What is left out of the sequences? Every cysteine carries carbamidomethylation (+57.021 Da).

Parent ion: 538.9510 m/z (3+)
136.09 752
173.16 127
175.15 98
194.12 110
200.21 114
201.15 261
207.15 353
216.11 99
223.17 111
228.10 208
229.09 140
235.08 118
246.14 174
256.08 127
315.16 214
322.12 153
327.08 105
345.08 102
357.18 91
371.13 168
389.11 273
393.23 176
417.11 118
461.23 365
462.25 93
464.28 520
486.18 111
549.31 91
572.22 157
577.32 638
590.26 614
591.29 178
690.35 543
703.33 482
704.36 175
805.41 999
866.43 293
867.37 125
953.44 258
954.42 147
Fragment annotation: {"246.14": "y2 +VK", "461.23": "y4 +SQ", "590.26": "y5 +E", "703.33": "y6 +L", "866.43": "y7 +Y", "953.44": "y8 +S", "235.08": "b2 +AY", "322.12": "b3 +S", "549.31": "b5 +LN", "228.10": "y2-H2O", "357.18": "y3-NH3", "572.22": "y5-H2O", "417.11": "b4-H2O", "207.15": "a2", "136.09": "imm. Y", "462.25": "y4 isotope", "591.29": "y5 isotope", "704.36": "y6 isotope", "867.37": "y7 isotope", "954.42": "y8 isotope"}
Interpretation: AYSLNISYLESQVK
Probability correct: 99%
Chemical formula: C73H115N17O24
Monoisotopic mass: 1613.8301 Da
Error: +0.7 ppm
Explained intensity: 50%
Bond coverage: 9 of 13
Observed mass: 1613.831 Da

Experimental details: Organism(s): Trichodesmium erythraeum IMS101. Sample conditions: strain: IMS101. The sample was digested using trypsin. Instrument | Orbitrap Fusion. Fragment tolerance: 0.5 m/z.